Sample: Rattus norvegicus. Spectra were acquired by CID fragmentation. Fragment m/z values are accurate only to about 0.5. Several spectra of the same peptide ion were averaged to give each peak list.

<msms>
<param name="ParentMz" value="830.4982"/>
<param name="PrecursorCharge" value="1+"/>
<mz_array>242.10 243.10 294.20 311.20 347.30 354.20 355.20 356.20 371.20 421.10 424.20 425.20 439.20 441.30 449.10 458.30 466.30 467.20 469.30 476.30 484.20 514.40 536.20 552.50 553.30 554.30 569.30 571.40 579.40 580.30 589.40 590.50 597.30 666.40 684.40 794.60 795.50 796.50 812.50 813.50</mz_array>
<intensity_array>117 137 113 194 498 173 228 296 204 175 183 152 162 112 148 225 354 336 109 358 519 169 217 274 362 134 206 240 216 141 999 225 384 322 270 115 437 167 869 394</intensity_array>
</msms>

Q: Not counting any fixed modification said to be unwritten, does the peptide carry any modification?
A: No, there is none to report.

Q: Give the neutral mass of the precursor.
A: 829.491 Da, the result of (m/z minus 1.00728) times 1.

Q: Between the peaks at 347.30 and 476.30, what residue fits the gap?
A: Measured gap 129.00 versus residue mass 129.04: a match to glutamate (E).

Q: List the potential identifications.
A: {"LQLELSK": 0.98}

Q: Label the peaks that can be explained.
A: 242.10 = b2, 347.30 = y3, 355.20 = b3, 458.30 = y4-H2O, 466.30 = b4-H2O, 476.30 = y4, 484.20 = b4, 569.30 = a5, 571.40 = y5-H2O, 579.40 = b5-H2O, 589.40 = y5, 590.50 = y5 iso1, 597.30 = b5, 666.40 = b6-H2O, 684.40 = b6, 812.50 = precursor-H2O